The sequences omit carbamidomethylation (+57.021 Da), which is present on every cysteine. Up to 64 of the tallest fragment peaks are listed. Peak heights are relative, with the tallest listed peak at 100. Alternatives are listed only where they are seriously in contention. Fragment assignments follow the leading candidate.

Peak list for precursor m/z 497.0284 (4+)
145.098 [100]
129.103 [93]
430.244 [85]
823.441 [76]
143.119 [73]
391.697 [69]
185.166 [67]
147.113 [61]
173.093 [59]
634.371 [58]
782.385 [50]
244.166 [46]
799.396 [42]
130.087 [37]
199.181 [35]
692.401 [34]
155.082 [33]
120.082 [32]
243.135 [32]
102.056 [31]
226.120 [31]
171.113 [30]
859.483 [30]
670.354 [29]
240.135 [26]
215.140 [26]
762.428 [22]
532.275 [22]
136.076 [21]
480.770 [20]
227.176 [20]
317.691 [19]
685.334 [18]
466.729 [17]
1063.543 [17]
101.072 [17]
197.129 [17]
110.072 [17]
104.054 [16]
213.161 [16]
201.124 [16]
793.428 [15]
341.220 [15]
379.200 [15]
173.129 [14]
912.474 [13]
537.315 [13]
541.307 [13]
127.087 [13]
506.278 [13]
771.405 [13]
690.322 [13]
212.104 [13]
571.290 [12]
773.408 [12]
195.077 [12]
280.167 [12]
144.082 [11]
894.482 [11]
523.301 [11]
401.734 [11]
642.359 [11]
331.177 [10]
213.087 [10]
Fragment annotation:
immonium E: 102.056
y1-H2O: 129.103
y1-NH3: 130.087
immonium Y: 136.076
y1: 147.113
internal PGA: 226.120
y5++: 317.691
y8++: 430.244
y9++: 480.770
b5-H2O: 523.301
y4: 537.315
b5: 541.307
y5: 634.371
a6: 642.359
b6: 670.354
y7: 762.428
a7: 771.405
b7: 799.396
y8: 859.483
b8-H2O: 894.482
b8: 912.474
Rank 1: RPVTSEELLTPGAPYARK
Assignment confidence: near certain
Formula: C88H145N25O27
Error: +5.2 ppm
Bonds covered: 10 of 17
Residues whose order the peaks leave open: R1-S5, G12-A13, Y15-R17

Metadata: The material is from Homo sapiens. Digestion: trypsin. Note that fragmentation was by HCD.